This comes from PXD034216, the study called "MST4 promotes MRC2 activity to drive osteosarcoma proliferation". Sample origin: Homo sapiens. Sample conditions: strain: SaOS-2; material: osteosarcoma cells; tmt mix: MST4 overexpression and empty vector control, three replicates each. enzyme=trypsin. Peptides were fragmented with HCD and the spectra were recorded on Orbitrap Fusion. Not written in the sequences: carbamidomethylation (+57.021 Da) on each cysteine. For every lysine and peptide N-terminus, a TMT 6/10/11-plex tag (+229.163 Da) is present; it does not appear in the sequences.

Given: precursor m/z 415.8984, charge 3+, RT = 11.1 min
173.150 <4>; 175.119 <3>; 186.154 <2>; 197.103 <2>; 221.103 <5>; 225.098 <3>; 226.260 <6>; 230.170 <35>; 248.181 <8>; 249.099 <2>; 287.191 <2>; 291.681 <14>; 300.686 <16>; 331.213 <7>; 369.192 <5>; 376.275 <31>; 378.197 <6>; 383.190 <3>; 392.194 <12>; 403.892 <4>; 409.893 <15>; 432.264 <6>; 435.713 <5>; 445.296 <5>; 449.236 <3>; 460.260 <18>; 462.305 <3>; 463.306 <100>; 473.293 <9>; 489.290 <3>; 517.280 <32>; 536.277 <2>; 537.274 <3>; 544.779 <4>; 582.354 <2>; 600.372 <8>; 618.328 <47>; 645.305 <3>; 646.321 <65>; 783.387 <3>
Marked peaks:
| m/z | ion |
|---|---|
| 376.275 | y1 +K |
| 463.306 | y2 +S |
| 600.372 | y3 +H |
| 300.686 | y3^2+ |
| 331.213 | b1 +T |
| 460.260 | b2 +E |
| 517.280 | b3 +G |
| 646.321 | b4 +E |
| 783.387 | b5 +H |
| 392.194 | b5^2+ |
| 435.713 | b6^2+ +S |
| 445.296 | y2-H2O |
| 582.354 | y3-H2O |
| 291.681 | y3-H2O^2+ |
| 449.236 | y6-H2O^2+ |
| 383.190 | b5-H2O^2+ |
| 432.264 | a2 |
| 489.290 | a3 |
| 618.328 | a4 |
| 409.893 | parent-H2O^3+ |
| 197.103 | int HS-CO |
| 225.098 | int HS |
| 230.170 | intact tag |
Ranking:
1. TEGEHSK | confident
PTMs: only the fixed ones; Monoisotopic mass: 1244.6767 Da; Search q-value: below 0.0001; Species: Homo sapiens; Observed mass: 1244.673 Da